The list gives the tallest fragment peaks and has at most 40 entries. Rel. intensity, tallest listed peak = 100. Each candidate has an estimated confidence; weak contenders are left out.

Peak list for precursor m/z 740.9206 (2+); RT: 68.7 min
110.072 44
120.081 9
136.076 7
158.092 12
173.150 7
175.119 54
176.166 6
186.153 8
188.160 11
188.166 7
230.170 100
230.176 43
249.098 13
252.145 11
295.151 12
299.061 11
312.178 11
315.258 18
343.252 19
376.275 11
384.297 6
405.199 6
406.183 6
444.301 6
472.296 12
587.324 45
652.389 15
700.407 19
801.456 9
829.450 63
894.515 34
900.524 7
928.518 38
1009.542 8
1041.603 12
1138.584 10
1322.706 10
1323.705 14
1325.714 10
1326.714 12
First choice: (tmt)-LEDLEVIQHR [firm]
Modifications: a TMT 6/10/11-plex tag on the N-terminus
Chemical formula: C62[13C]4H110N17[15N]O20
Precursor mass error: +1.2 ppm
Backbone bonds with an ion: 9 of 9
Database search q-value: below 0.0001
Species: Homo sapiens
Neutral mass: 1479.827 Da
Order not shown by the fragments: none
Assignments:
110.072 44 imm(H)
120.081 9 n/a
136.076 7 n/a
158.092 12 y1-17
173.150 7 n/a
175.119 54 y1
176.166 6 n/a
186.153 8 n/a
188.160 11 n/a
188.166 7 n/a
230.170 100 intact tag
230.176 43 n/a
249.098 13 n/a
252.145 11 n/a
295.151 12 y2-17
299.061 11 n/a
312.178 11 y2
315.258 18 a1
343.252 19 b1
376.275 11 n/a
384.297 6 n/a
405.199 6 n/a
406.183 6 n/a
444.301 6 a2
472.296 12 b2
587.324 45 b3
652.389 15 y5
700.407 19 b4
801.456 9 a5
829.450 63 b5
894.515 34 y7
900.524 7 a6
928.518 38 b6
1009.542 8 y8
1041.603 12 b7
1138.584 10 y9
1322.706 10 n/a
1323.705 14 n/a
1325.714 10 n/a
1326.714 12 n/a

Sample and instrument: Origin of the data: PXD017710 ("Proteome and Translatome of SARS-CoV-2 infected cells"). Source species: Homo sapiens. Sample conditions: run type: fraction series; material: cells; fraction: 3. Protease used: trypsin. The instrument was Q Exactive HF, and the fragmentation method was HCD.